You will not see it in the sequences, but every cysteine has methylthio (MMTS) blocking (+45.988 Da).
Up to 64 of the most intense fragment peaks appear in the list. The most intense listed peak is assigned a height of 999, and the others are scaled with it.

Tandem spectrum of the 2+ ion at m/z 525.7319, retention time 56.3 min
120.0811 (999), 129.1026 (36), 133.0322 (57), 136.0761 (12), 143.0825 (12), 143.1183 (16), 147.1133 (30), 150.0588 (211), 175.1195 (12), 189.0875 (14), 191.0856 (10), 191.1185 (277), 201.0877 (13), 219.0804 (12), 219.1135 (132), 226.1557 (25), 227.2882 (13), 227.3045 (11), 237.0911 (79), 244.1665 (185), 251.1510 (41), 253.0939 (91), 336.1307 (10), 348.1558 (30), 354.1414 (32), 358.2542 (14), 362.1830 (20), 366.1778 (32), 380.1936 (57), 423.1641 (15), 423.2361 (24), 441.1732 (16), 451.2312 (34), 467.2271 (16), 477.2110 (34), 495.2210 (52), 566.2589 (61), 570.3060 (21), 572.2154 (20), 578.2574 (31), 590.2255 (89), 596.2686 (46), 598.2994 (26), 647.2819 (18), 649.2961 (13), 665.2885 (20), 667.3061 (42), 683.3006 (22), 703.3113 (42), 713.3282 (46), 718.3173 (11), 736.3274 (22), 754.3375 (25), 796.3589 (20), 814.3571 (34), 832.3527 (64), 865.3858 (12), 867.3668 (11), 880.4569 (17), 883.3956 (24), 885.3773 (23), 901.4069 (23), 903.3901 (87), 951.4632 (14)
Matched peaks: y1 (150.06) | y2 (237.09) | y5 (590.23) | y6 (703.31) | y7 (832.35) | y8 (903.39) | b2 (219.11) | b3 (348.16) | b5 (598.30) | b6 (713.33) | b8 (901.41) | y2-18 (219.08) | y5-18 (572.22) | y8-18 (885.38) | b7-18 (796.36) | b8-18 (883.40) | a2 (191.12) | a5 (570.31) | TS internal (189.09) | AE internal (201.09) | LH internal (251.15) | HD internal (253.09) | HDT-18 internal (336.13) | HDT internal (354.14) | ELH-18 internal (362.18) | LHD internal (366.18) | ELH internal (380.19) | HDTS internal (441.17) | AELH internal (451.23) | LHDT internal (467.23) | ELHD internal (495.22) | Imm-F (120.08)
Best candidate: FAELHDTSM (prob. 99%)
Backbone bonds with an ion: 8 of 8 | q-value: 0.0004 | Measured neutral mass: 1049.449 Da | Order not fixed by the main ion series: none

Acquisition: Material from Arabidopsis thaliana was analysed. The sample: strain: Col-0; material: seedlings, 7-day-old; extract: streptavidin pull-down of biotinylated proteins, on-bead trypsin digest. Protease used: trypsin. Mass spectrometer Orbitrap Exploris 480, fragmentation HCD.